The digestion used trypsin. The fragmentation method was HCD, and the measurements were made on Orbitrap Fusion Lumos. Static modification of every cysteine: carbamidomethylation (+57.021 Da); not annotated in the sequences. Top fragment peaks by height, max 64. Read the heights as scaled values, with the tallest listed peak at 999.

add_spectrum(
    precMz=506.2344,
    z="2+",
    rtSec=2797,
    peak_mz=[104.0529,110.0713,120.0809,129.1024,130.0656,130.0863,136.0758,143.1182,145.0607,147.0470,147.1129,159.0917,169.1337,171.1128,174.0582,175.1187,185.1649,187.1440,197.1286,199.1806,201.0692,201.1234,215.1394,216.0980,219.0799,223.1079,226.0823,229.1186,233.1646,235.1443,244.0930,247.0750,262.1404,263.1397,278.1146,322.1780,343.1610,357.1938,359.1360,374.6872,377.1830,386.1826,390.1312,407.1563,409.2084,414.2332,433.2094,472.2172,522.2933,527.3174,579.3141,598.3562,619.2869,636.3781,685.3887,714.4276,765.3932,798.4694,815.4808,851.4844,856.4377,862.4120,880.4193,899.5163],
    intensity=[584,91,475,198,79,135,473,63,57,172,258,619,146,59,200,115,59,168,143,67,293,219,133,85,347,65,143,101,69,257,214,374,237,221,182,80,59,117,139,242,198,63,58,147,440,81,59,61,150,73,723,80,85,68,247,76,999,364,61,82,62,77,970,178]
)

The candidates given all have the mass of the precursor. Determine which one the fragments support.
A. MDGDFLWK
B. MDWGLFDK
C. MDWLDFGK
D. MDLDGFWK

Answer B: MDWGLFDK.

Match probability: 99%
Peak assignments: {"y6+": 765.3932, "y7+": 880.4193, "y5+": 579.3141, "W immonium": 159.0917, "M immonium": 104.0529, "F immonium": 120.0809, "y3+": 409.2084, "b2+": 247.0750, "a2+": 219.0799, "y1+": 147.1129, "y6-NH3++": 374.6872, "y2+": 262.1404, "y1-H2O+": 129.1024, "y4+": 522.2933, "internal-DWG": 359.1360, "y1-NH3+": 130.0863, "internal-WGL": 357.1938, "y7-H2O+": 862.4120, "internal-GL-CO": 143.1182, "internal-DWGL": 472.2172, "internal-GL": 171.1128, "internal-GLFD": 433.2094}